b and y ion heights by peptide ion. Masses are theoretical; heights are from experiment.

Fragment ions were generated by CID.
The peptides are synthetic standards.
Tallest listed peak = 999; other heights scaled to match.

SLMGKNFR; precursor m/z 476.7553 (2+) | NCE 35
175.119	27	y1
201.123	140	b2
259.144	16	b5(2+)
282.666	22	y4(2+)
311.177	40	y5(2+)
316.165	13	b6(2+)
322.187	25	y2
332.164	18	b3
376.697	999	y6(2+)
389.185	20	b4
433.239	161	y7(2+)
436.230	164	y3
517.280	11	b5
564.325	88	y4
621.347	585	y5
631.323	9	b6
752.387	506	y6
778.392	21	b7
865.471	1	y7

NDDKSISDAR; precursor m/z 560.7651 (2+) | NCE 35
175.119	42	y1
230.077	72	b2
246.156	999	y2
337.161	1	b6(2+)
345.104	60	b3
361.183	33	y3
388.717	94	y7(2+)
438.191	19	b8(2+)
446.230	387	y8(2+)
448.215	139	y4
473.199	57	b4
503.744	81	y9(2+)
648.331	510	y6
673.315	44	b6
760.347	16	b7
776.426	140	y7
875.374	854	b8
891.453	64	y8
946.411	10	b9
1006.480	13	y9

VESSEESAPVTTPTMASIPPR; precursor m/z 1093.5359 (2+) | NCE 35
316.150	3	b3
369.224	307	y3
403.182	4	b4
482.309	21	y4
532.225	35	b5
569.341	40	y5
586.311	6	y11(2+)
640.378	75	y6
661.268	25	b6
684.371	16	y13(2+)
748.300	30	b7
763.406	14	y15(2+)
771.418	19	y7
819.337	199	b8
827.927	20	y16(2+)
872.466	17	y8
892.448	10	y17(2+)
916.389	23	b9
935.964	25	y18(2+)
969.519	438	y9
979.480	52	y19(2+)
1015.458	79	b10
1044.002	46	y20(2+)
1070.566	199	y10
1171.614	203	y11
1217.553	110	b12
1270.682	41	y12
1314.606	7	b13
1367.735	999	y13
1415.654	38	b14
1438.772	126	y14
1525.804	100	y15
1546.694	24	b15
1617.731	17	b16
1654.847	36	y16
1704.763	13	b17
1783.890	13	y17
1817.847	260	b18
1870.922	3	y18

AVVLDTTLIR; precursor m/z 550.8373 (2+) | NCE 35
171.113	136	b2
175.119	75	y1
270.181	443	b3
288.203	262	y2
302.195	1	y5(2+)
383.265	262	b4
401.287	185	y3
416.250	8	y7(2+)
465.785	900	y8(2+)
498.292	153	b5
502.335	162	y4
515.319	21	y9(2+)
599.340	103	b6
603.382	262	y5
700.388	157	b7
718.409	999	y6
813.472	230	b8
831.493	894	y7
926.556	197	b9
930.562	766	y8
1029.630	1	y9

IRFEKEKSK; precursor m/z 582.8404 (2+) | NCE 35
234.145	196	y2
246.145	17	y4(2+)
270.192	60	b2
310.192	9	y5(2+)
362.240	88	y3
402.224	24	b6(2+)
417.261	17	b3
466.272	999	b7(2+)
491.282	162	y4
509.788	640	b8(2+)
526.298	189	y8(2+)
546.303	395	b4
619.377	156	y5
674.398	271	b5
748.420	59	y6
803.441	340	b6
895.488	131	y7
931.536	690	b7
1018.568	264	b8

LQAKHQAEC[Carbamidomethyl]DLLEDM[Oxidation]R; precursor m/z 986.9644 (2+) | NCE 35
313.187	64	b3
322.154	358	y2
437.181	107	y3
441.282	54	b4
533.759	23	b9(2+)
534.228	13	y8(2+)
566.224	80	y4
578.341	36	b5
647.814	12	b11(2+)
679.308	112	y5
704.356	27	b12(2+)
706.399	263	b6
766.827	343	y12(2+)
777.437	229	b7
792.392	533	y6
826.391	4	b14(2+)
830.875	189	y13(2+)
866.393	376	y14(2+)
899.909	40	b15(2+)
906.479	265	b8
907.419	115	y7
930.422	237	y15(2+)
1066.510	71	b9
1067.450	202	y8
1181.537	635	b10
1196.492	259	y9
1267.529	398	y10
1294.621	131	b11
1395.588	280	y11
1407.705	260	b12
1532.647	785	y12
1536.748	184	b13
1651.774	999	b14
1660.742	10	y13
1731.779	23	y14
1798.810	11	b15

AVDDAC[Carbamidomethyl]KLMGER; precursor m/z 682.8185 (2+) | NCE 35
286.140	37	b3
304.162	61	y2
361.183	282	y3
367.205	52	y6(2+)
401.167	73	b4
437.210	38	b8(2+)
447.220	86	y7(2+)
472.204	89	b5
482.739	338	y8(2+)
492.223	532	y4
502.731	27	b9(2+)
531.241	78	b10(2+)
540.252	434	y9(2+)
597.766	999	y10(2+)
605.308	663	y5
632.234	126	b6
647.300	364	y11(2+)
733.403	384	y6
760.329	109	b7
873.413	248	b8
893.433	501	y7
964.470	317	y8
1004.454	169	b9
1061.475	67	b10
1079.497	99	y9
1190.518	109	b11
1194.524	325	y10